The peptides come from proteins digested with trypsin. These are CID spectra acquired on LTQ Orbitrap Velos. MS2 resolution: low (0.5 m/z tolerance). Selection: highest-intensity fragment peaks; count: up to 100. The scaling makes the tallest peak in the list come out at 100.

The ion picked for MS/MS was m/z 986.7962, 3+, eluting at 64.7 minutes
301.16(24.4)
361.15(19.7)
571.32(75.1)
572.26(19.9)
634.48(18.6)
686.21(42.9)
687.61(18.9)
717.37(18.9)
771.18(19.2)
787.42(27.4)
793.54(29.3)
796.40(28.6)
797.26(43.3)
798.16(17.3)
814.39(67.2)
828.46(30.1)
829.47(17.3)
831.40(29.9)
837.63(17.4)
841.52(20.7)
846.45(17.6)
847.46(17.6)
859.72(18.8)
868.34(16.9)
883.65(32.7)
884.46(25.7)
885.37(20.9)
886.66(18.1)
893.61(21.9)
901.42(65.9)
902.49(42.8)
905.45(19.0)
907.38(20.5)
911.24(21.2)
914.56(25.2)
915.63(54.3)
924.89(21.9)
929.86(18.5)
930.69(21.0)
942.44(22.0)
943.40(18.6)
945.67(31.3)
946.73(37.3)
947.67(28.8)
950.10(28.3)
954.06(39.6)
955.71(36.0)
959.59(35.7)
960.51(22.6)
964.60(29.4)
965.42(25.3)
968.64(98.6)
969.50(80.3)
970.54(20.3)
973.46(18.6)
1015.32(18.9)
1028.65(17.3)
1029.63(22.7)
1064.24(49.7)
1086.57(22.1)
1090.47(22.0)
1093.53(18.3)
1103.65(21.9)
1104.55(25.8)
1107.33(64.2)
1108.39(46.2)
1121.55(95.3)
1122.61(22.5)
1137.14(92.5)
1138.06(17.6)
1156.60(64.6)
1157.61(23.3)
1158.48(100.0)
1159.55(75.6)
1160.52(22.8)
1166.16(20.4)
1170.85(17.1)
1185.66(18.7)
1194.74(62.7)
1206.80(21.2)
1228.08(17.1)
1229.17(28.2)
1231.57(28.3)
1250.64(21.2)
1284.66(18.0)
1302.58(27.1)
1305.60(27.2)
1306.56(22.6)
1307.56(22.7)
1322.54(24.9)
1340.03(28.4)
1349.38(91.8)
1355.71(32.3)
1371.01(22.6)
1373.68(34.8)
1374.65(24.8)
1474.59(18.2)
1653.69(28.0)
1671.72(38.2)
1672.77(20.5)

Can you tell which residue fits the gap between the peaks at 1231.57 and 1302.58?
Taking the difference yields 71.01, in agreement with alanine (A), residue mass 71.04.

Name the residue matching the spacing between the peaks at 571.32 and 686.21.
For a gap of 114.89, the match is aspartate (D), with residue mass 115.03.

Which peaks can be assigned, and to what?
  361.15 y3
  571.32 y5
  686.21 y6
  787.42 y7
  901.42 y8
  1121.55 y10
  1355.71 y12
  814.39 b8
  1231.57 b12
  1302.58 b13
  1373.68 b14
  687.61 b14^2+
  1474.59 b15
  1029.63 b20^2+
  1086.57 b21^2+
  1137.14 b22^2+
  1194.74 b23^2+
  1349.38 b26^2+
  1104.55 y10-NH3
  796.40 b8-H2O
  868.34 b9-NH3
  1185.66 b23-H2O^2+
  793.54 y14^2+ or b16-H2O^2+
  572.26 y5 iso1
  902.49 y8 iso1
  1122.61 y10 iso1
  1374.65 b14 iso1

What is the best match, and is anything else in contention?
VTAEEVNAAM[Oxidation]QAAATESFGYNTDPIVSR [0.99]

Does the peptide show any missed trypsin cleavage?
Missed sites: 0.

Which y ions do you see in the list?
y3, y5, y6, y7, y8, y10 and y12.

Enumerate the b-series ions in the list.
b8, b12, b13, b14, b15, b20, b21, b22, b23 and b26.